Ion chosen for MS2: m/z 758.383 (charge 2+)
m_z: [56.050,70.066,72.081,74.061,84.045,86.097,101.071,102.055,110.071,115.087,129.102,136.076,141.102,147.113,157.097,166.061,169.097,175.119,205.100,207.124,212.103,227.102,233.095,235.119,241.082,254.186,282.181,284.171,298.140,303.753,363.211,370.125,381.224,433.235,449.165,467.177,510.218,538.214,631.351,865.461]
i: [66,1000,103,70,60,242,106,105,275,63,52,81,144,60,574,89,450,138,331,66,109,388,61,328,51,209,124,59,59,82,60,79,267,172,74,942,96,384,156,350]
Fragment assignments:
mz,ion
70.066,immonium P
84.045,a1
86.097,immonium L/I
101.071,immonium Q
102.055,immonium E
110.071,immonium H
141.102,PA-CO internal
169.097,PA internal
175.119,y1
207.124,PH-CO internal
227.102,EP internal
235.119,PH internal
241.082,b2
282.181,PAI internal
298.140,EPA internal
370.125,b3
433.235,y8²⁺
449.165,b4-H2O
467.177,b4
510.218,a5
538.214,b5
631.351,y6
865.461,y8
Peptide: [Gln->pyro-Glu]-QEEPAIPHSNALAR
ID confidence: 0.99
Other contenders: none
Mods: cyclisation to pyroglutamate on the N-terminus
Monoisotopic mass: 1514.7478 Da
Bonds covered: 7 of 13
Precursor neutral mass: 1514.751 Da

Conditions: In terms of species, the sample is from Fructobacillus tropaeoli. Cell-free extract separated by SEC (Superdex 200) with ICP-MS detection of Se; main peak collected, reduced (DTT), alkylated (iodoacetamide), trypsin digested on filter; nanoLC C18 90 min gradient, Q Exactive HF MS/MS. Recorded for this sample: strain: CRL 2034; material: cell-free extract; medium: MRSf; time: 24 h growth; extract: size-exclusion chromatography selenium peak fraction, trypsin digest. Proteolytic enzyme: trypsin. Acquired on Q Exactive HF with HCD.